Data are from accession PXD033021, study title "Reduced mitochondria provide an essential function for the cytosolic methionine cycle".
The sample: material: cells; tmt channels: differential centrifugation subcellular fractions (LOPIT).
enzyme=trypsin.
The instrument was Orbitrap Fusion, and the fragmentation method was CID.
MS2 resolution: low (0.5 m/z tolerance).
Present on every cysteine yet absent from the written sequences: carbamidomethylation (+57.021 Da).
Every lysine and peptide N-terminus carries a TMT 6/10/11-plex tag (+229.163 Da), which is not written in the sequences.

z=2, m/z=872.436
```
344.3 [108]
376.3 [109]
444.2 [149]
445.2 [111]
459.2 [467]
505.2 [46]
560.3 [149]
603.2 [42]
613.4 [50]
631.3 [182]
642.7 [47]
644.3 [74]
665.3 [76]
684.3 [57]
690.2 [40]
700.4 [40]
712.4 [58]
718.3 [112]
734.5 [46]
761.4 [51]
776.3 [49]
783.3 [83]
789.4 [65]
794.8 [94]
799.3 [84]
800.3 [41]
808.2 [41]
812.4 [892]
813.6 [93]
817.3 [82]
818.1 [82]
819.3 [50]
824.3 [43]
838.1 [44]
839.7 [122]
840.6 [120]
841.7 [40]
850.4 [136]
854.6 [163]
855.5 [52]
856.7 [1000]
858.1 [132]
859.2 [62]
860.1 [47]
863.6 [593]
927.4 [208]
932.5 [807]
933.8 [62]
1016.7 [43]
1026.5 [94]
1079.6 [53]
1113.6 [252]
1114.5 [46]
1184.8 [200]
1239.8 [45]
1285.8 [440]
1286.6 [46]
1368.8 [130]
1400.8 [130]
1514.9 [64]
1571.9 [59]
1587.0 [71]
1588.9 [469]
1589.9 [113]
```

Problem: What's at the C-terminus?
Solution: K (lysine).

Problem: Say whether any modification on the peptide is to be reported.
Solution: No.

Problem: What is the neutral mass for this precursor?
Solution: 1742.857 Da, where the mass equals 2 times (m/z − 1.00728).

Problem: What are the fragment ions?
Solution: 812.4 [y4], 932.5 [b7], 863.6 [prec-H2O^2], 459.2 [b2], 1285.8 [y9], 1113.6 [y7], 927.4 [y5], 1184.8 [y8], 631.3 [b4], 560.3 [b3], 1368.8 [b10], 1400.8 [y10], 718.3 [b5], 376.3 [y1], 344.3 [b1], 1026.5 [y6], 813.6 [y4 13C], 799.3 [b6-H2O], 817.3 [b6], 665.3 [y3], 1079.6 [b8], 613.4 [b4-H2O], 1286.6 [y9 13C], 1114.5 [y7 13C], 1239.8 [b9], 800.3 [b6-H2O 13C], 700.4 [b5-H2O]

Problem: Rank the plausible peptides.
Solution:
#1 NDTASVDFCEK	0.99

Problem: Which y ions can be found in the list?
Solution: y1, y3, y4, y5, y6, y7, y8, y9 and y10.

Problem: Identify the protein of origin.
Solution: Glycosyl group 1 family protein (PAPYR_8754, A0ABQ8UA14), residues 192 to 202.

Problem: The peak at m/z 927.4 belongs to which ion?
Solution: The identity of the m/z 927.4 peak is y5: the last 5 residues (DFCEK), charge 1+.

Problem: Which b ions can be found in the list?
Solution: b1, b2, b3, b4, b5, b6, b7, b8, b9 and b10.